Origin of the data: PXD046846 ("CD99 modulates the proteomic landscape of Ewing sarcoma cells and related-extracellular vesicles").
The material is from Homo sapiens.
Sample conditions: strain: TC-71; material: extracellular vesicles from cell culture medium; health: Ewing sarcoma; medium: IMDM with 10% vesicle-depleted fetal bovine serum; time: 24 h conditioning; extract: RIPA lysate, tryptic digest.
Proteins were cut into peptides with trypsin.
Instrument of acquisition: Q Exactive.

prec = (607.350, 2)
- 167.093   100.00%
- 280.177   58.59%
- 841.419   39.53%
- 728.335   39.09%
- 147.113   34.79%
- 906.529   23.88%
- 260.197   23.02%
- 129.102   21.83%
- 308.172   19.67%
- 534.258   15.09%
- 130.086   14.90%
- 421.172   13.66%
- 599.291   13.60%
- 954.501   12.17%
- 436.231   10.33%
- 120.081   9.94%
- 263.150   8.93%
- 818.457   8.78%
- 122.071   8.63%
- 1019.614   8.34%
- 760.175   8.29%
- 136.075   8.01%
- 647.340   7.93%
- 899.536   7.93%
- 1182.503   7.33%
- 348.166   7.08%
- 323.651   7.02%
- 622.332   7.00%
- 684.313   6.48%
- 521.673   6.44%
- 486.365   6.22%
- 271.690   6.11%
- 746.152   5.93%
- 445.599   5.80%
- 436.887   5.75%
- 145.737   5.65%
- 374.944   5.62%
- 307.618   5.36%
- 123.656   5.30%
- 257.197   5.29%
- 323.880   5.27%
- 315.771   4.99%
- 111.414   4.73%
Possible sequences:
1. (cam)-HLGAYELLLK (0.50)
2. H(cam)LGAYELLLK (0.40)
Protein match: Inter-alpha-trypsin inhibitor heavy chain H4 (ITIH4, Q3T052)
Position in protein: 154-163
Explained peaks under the best match:
- 129.102: y1-H2O
- 130.086: y1-NH3
- 136.075: immonium Y
- 147.113: y1
- 167.093: a1
- 260.197: y2
- 280.177: a2
- 308.172: b2
- 421.172: int. GAYE
- 436.231: b4
- 486.365: y4
- 599.291: b5
- 728.335: b6
- 841.419: b7
- 906.529: y8
- 954.501: b8
- 1019.614: y9